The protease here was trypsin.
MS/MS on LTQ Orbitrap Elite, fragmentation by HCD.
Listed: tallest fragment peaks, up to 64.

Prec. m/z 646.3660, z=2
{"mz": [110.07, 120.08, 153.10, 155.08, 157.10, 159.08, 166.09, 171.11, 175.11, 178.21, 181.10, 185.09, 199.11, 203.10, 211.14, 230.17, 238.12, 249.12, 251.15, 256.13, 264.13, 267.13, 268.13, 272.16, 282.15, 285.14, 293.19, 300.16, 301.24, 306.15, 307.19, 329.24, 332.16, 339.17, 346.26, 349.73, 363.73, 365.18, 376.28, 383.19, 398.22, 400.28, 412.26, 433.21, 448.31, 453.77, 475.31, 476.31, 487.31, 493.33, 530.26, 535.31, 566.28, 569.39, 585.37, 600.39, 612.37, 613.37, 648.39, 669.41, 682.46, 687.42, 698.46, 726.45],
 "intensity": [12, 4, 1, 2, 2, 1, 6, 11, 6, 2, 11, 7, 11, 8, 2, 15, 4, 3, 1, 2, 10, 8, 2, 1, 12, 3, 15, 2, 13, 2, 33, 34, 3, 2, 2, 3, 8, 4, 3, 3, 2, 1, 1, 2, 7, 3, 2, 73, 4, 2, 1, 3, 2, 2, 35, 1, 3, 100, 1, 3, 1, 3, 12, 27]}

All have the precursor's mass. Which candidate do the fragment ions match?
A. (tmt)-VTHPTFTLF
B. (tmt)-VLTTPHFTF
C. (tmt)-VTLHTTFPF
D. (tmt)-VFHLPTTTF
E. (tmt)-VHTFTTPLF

D: (tmt)-VFHLPTTTF.

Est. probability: 99%
Peak identities: 613.37 -> b3, 476.31 -> b2, 585.37 -> a3, 329.24 -> b1, 726.45 -> b4, 230.17 -> whole tag, 301.24 -> a1, 282.15 -> int(PTT-H2O), 698.46 -> a4, 110.07 -> imm H, 181.10 -> int(PT-H2O), 171.11 -> int(PT-CO), 199.11 -> int(PT), 267.13 -> y2, 203.10 -> int(TT), 363.73 -> b4^2, 448.31 -> a2, 185.09 -> int(TT-H2O), 166.09 -> y1, 175.11 -> int(TT-CO), 120.08 -> imm F, 285.14 -> int(FH), 453.77 -> b6-H2O^2, 249.12 -> y2-H2O, 300.16 -> int(PTT), 398.22 -> int(FHL), 566.28 -> y5, 211.14 -> int(LP), 412.26 -> b5^2, 251.15 -> int(HL)